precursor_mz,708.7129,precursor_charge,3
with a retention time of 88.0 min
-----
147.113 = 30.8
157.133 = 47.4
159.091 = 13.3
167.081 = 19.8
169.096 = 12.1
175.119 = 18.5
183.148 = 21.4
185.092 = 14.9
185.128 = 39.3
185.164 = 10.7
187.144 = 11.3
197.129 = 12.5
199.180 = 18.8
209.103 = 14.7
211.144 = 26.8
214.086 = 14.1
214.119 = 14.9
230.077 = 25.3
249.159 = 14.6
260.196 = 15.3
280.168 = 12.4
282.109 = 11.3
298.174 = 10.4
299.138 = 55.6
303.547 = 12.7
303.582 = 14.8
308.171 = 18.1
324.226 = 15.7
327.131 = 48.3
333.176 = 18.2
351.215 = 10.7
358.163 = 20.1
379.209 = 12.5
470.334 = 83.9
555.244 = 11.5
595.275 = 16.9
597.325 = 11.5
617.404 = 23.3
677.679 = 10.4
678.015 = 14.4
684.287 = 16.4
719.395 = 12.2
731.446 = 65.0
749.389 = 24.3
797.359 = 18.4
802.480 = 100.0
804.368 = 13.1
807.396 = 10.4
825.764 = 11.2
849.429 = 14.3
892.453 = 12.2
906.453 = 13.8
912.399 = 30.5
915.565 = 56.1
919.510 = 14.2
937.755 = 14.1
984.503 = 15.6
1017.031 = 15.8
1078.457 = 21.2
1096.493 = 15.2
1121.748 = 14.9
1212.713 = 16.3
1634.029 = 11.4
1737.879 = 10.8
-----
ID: YYVEELDPSLLANFPLLK - 0.99
PTMs: none | Formula: C102H154N20O29 | Mass error: -1.0 ppm | Explained intensity: 58% | Cleavages seen: 13 of 17 | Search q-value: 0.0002 | Peptide ends: one end was not made by the enzyme
Peak assignments: 802.480 y7, 470.334 y4, 731.446 y6, 915.565 y8, 299.138 a2, 327.131 b2, 157.133 int(LA-CO), 185.128 int(LA), 147.113 y1, 912.399 b7, 211.144 int(PL), 617.404 y5, 183.148 int(PL-CO), 1078.457 b9-H2O, 358.163 int(VEE), 167.081 int(PS-H2O), 684.287 b5, 324.226 int(PLL), 260.196 y2, 1096.493 b9, 185.092 int(PS), 555.244 b4, 187.144 y3 2+, 298.174 int(PSL)

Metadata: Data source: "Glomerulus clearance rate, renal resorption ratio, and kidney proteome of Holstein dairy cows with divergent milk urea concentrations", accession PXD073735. Organism(s): Bos taurus. The sample was digested using trypsin. Instrument for these spectra: Q Exactive HF.